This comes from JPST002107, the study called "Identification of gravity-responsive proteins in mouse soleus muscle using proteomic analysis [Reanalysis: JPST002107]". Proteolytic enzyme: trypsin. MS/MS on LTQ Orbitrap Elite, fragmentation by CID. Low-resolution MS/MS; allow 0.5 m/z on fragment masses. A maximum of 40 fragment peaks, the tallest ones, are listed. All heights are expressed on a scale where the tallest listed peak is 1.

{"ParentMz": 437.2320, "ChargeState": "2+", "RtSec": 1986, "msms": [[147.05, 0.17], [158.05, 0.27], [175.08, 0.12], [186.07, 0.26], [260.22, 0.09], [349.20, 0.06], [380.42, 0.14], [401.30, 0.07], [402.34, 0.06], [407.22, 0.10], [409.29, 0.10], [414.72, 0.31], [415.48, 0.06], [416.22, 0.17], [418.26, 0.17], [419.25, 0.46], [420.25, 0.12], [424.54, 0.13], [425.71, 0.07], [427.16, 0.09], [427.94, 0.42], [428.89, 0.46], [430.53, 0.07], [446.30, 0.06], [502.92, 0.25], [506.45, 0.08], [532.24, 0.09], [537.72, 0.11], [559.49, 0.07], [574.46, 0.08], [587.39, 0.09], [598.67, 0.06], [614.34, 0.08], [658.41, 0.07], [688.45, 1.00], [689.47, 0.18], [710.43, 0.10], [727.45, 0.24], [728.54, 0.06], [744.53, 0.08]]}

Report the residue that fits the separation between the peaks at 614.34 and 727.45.
For a gap of 113.11, the match is leucine or isoleucine (L/I), with residue mass 113.08.

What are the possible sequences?
[+57.0215]-GANQWIK
Estimated confidence: highly likely, 85%
Alternative assignments: none found

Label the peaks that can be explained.
y1: 147.05
a2: 158.05
b2: 186.07
y2: 260.22
y6^2+: 380.42
precursor-H2O^2+: 427.94
y3: 446.30
y4: 574.46
b5: 614.34
y5: 688.45
y5 isotope: 689.47
b6-NH3: 710.43
b6: 727.45
b6 isotope: 728.54